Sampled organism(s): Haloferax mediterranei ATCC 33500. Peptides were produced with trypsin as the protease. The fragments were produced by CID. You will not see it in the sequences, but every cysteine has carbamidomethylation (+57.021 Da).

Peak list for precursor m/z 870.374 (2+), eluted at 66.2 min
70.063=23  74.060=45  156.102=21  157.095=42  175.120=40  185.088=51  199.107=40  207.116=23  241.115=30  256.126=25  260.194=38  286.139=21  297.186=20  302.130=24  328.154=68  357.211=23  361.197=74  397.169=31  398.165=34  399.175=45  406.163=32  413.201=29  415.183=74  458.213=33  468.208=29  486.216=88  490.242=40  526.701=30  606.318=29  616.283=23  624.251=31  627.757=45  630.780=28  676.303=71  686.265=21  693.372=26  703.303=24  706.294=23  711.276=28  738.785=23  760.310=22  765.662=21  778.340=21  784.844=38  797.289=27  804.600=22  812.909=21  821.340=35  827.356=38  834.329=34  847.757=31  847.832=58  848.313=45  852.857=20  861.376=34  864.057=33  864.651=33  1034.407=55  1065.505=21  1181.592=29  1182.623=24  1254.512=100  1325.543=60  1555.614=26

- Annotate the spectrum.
  * 175.120 = y1 +R
* 361.197 = y2 +W
* 490.242 = y3 +E
* 676.303 = y5 +AD
* 1254.512 = y10
* 627.757 = y10 2+
* 1325.543 = y11 +A
* 1555.614 = y13 +TE
* 778.340 = y13 2+
* 286.139 = b3 +SPT
* 415.183 = b4 +E
* 486.216 = b5 +A
* 706.294 = b7 +GY
* 821.340 = b8 +D
* 397.169 = b4-H2O
* 468.208 = b5-H2O
* 157.095 = a2
* 861.376 = parent-H2O 2+
* 70.063 = imm(P)
* 74.060 = imm(T)

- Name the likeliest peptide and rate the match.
  SPTEAGYDGWADEWR [confident]

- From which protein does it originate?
  Adhesin (znuA, I3R775), residues 341 to 355.